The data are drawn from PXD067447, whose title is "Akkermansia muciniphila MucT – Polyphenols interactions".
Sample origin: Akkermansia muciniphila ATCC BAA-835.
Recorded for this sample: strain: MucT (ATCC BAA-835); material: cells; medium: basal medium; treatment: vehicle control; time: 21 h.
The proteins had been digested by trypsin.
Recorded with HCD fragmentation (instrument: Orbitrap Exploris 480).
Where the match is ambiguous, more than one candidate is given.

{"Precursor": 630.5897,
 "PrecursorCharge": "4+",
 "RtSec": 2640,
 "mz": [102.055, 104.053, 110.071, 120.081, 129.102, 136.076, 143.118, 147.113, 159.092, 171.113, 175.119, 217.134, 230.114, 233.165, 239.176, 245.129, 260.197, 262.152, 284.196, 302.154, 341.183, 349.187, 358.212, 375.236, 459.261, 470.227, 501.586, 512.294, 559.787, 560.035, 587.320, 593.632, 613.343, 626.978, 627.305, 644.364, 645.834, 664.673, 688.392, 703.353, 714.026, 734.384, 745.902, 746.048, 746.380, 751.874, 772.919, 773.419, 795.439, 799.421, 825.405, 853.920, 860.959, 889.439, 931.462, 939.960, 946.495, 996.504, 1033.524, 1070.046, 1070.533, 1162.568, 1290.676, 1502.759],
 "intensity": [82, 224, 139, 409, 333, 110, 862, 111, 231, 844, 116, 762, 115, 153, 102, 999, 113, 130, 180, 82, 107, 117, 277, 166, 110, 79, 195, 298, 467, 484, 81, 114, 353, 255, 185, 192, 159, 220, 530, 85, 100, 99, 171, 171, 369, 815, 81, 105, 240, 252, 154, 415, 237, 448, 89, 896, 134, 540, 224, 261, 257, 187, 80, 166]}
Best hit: AVIPFITAGFPDKESFWTHLSR
Probability correct: 90%
Chemical formula: C120H175N29O31
Theoretical neutral mass: 2518.3009 Da
Precursor mass error: +11.4 ppm
Bond coverage: 20 of 21
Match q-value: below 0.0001
From protein: Tryptophan synthase alpha chain (trpA, B2ULH0)
Taxon: Akkermansia muciniphila
Measured neutral mass: 2518.330 Da
Stretches of unproven order: A1-V2
Peak assignments: 102.055: imm(E) | 110.071: imm(H) | 120.081: imm(F) | 143.118: a2 | 159.092: imm(W) | 171.113: b2 | 175.119: y1 | 230.114: internal TAG | 245.129: y2-17 | 262.152: y2 | 284.196: b3 | 302.154: internal GFP | 341.183: internal PDK | 358.212: y3-17 | 375.236: y3 | 459.261: internal PFIT | 470.227: internal PDKE | 501.586: y12^3 | 512.294: y4 | 559.787: y19^4 | 560.035: y19^4 iso1 | 587.320: internal PFITAG | 613.343: y5 | 626.978: y16^3 | 645.834: y10^2 | 664.673: y17^3 | 703.353: y11^2 | 746.048: y19^3 | 746.380: y19^3 iso1 | 751.874: y12^2 | 799.421: y6 | 825.405: y13^2 | 853.920: y14^2 | 860.959: b16^2 | 889.439: y15^2 | 939.960: y16^2 | 946.495: y7 | 996.504: y17^2 | 1033.524: y8 | 1070.046: y18^2 | 1162.568: y9 | 1290.676: y10 | 1502.759: y12